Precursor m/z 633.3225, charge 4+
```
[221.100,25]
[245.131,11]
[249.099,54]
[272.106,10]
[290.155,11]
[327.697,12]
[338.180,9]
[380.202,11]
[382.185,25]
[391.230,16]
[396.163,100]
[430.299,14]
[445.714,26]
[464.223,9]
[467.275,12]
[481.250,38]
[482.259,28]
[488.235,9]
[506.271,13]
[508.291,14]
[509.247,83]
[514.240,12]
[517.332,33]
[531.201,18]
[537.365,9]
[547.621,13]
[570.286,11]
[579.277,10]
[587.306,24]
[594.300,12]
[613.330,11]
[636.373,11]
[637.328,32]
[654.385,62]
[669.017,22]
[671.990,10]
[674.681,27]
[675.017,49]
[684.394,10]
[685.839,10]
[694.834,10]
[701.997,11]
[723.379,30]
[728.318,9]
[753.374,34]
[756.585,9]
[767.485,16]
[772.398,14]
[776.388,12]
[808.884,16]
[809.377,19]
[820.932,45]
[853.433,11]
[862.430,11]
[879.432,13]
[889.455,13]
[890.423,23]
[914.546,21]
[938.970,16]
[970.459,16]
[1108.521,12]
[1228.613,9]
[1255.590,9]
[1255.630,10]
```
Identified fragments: 221.100 (a_2) | 249.099 (b_2) | 327.697 (y_6(2+)) | 338.180 (internal LHS) | 382.185 (internal PFH) | 396.163 (b_3) | 430.299 (y_4) | 445.714 (b_7(2+)) | 481.250 (a_4) | 482.259 (y_13(3+)) | 509.247 (b_4) | 517.332 (y_5) | 547.621 (y_15(3+)) | 594.300 (b_10(2+)) | 636.373 (y_6-H2O) | 654.385 (y_6) | 671.990 (b_17(3+)) | 674.681 (y_18(3+)) | 675.017 (y_18(3+) M+1) | 685.839 (b_12-NH3(2+)) | 753.374 (b_6) | 767.485 (y_7) | 772.398 (y_14(2+)) | 776.388 (b_20(3+)) | 808.884 (b_14(2+)) | 820.932 (y_15(2+)) | 862.430 (a_7) | 889.455 (y_16(2+)) | 890.423 (b_7) | 914.546 (y_8) | 938.970 (b_16(2+)) | 970.459 (b_8-NH3) | 1255.630 (y_11-NH3)
Top hit: (pyro)-QHFIPFHPVTAENDFLHSLLGK
Certainty: 99%
Runners-up: none in contention
Modified residues: cyclisation to pyroglutamate on the N-terminus
Elemental formula: C120H172N30O31
Precursor mass error: -7.7 ppm
Backbone bonds with an ion: 14 of 21
Source protein: Dedicator of cytokinesis protein 2 (DOCK2, Q92608)
Protein positions: 345-366
Protein's organism: Homo sapiens

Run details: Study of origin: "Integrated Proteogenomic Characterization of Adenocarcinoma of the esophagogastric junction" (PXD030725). Taxonomy: Homo sapiens. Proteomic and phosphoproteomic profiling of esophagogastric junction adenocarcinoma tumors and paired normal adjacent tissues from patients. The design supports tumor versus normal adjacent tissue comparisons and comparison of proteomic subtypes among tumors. Recorded for this sample: material: esophagogastric junction tissue. Peptides were produced with trypsin as the protease. These spectra were measured on autoflex.